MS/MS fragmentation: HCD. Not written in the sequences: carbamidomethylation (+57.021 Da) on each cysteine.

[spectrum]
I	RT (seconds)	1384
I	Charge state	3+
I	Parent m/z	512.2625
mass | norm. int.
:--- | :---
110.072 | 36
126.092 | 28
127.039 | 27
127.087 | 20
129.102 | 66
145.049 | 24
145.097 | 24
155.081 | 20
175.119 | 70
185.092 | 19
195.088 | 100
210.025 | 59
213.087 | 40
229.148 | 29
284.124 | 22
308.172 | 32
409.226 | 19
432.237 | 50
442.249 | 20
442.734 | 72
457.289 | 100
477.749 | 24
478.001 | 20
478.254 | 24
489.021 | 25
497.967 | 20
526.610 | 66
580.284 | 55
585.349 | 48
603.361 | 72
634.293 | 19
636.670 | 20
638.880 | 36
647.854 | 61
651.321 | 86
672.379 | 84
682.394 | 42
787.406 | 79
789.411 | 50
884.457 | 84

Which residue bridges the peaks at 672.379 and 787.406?
Subtraction gives 115.027, which matches the residue mass of aspartate (D) (115.027).

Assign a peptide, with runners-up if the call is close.
GHITGNAPDSGAPGKR
How sure: 0.99

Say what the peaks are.
  175.119 y1
  457.289 y4
  229.148 y4++
  585.349 y6
  672.379 y7
  787.406 y8
  884.457 y9
  442.734 y9++
  478.254 y10++
  195.088 b2
  308.172 b3
  580.284 b6
  651.321 b7
  634.293 b7-NH3
  127.087 internal PG-CO
  155.081 internal PG
  185.092 internal PD-CO
  213.087 internal PD
  284.124 internal APD
  110.072 immonium H

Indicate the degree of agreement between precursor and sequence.
The calculated m/z comes out at 512.2622, for an error of +0.6 ppm.

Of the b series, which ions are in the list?
b2, b3, b6 and b7.

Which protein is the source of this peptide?
Brefeldin A-inhibited guanine nucleotide-exchange protein 2 (ARFGEF2, Q9Y6D5), residues 98 to 113.

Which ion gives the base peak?
The peak at m/z 195.088 is b2: the first 2 residues (GH), charge 1+.